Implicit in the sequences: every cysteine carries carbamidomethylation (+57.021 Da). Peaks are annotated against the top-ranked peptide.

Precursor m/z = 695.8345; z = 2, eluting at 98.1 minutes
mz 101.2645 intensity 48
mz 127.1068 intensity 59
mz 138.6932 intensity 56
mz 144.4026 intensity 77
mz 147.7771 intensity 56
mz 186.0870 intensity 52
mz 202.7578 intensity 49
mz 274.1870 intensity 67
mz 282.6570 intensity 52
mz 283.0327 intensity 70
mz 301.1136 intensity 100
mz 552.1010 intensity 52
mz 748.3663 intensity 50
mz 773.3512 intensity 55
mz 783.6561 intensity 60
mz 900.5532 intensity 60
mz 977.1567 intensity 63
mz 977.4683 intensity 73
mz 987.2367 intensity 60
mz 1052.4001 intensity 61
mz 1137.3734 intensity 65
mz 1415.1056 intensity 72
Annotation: y(2) +VR 274.1870; y(8) 977.4683; b(2) +GQ 186.0870; b(3) +D 301.1136
Putative peptide: GQDLSQIMEDVR
Conf.: 90%
PTMs: none
Theoretical neutral mass: 1389.6558 Da
Mass error: -1.0 ppm
Bonds covered: 4 of 11
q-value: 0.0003
Organism: Sparus aurata
Neutral mass: 1389.654 Da
Residues the ladder does not order: G1-Q2, S5-D10, V11-R12

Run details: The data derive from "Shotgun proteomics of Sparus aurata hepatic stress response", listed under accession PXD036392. Sample source (organism): Sparus aurata. Proteins were subjected to digestion with trypsin. Run on Q Exactive.